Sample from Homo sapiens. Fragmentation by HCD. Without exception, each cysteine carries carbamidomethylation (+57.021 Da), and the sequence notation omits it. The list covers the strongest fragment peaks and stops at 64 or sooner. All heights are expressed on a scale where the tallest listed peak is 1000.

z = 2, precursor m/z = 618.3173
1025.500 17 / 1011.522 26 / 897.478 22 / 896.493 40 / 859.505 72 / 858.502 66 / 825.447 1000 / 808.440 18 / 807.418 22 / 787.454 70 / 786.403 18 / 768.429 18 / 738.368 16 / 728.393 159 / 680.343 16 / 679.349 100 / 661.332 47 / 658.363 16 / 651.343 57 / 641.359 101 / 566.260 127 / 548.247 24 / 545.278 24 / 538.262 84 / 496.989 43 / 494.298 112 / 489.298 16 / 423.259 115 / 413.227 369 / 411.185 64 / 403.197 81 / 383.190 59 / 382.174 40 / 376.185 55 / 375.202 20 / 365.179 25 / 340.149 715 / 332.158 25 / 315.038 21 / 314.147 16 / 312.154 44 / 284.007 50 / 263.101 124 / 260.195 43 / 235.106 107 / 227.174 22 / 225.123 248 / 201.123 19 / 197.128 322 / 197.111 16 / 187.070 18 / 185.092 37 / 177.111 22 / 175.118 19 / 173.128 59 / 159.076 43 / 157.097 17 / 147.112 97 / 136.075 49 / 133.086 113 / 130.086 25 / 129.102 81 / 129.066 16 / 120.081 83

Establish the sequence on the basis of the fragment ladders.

With a charge of 2+, the precursor at m/z 618.3173 amounts to 1234.620 Da as a neutral molecule.

Starting from water plus a proton (19.018), the y series reads from the C-terminus:
y1 147.112: +128.094 = K
y2 260.195: +113.083 = L/I
y3 423.259: +163.064 = Y
y4 494.298: +71.039 = A
y5 641.359: +147.061 = F
y6 728.393: +87.034 = S
y7 825.447: +97.054 = P
y8 896.493: +71.046 = A
y9 1011.522: +115.029 = D
Intact peptide (MH+) less the final y ion: 224.11 = possibly H + S (order not shown)

b series, N-terminal end first, starting from the mass of a proton (1.007):
b ion 225.123: +224.116 = an open gap
b ion 340.149: +115.026 = D
b ion 411.185: +71.036 = A

That gives <224.116>DAPSFAYLK; these steps do not settle the rest. Leu and Ile weigh the same, so both are written L.

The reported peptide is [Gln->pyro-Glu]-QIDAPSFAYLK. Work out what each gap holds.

224.116 = [Gln->pyro-Glu]-QI (calculated 224.116)
Its calculated mass is 1234.623 Da, and the precursor gives 1234.620.

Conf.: 99%
Assigned peaks: y1 (147.112); y2 (260.195); y3 (423.259); y4 (494.298); y5 (641.359); y6 (728.393); y7 (825.447); y7^2 (413.227); y8 (896.493); y9 (1011.522); b2 (225.123); b3 (340.149); b4 (411.185); y1-H2O (129.102); y1-NH3 (130.086); a2 (197.128); a3 (312.154); a4 (383.190); internal PS-CO (157.097); internal DA-CO (159.076); internal PS (185.092); internal DA (187.070); internal SF (235.106); internal PSF-H2O (314.147); internal PSF (332.158); internal FAY (382.174); internal APSF (403.197); internal PSFAY (566.260); immonium F (120.081); immonium Y (136.075)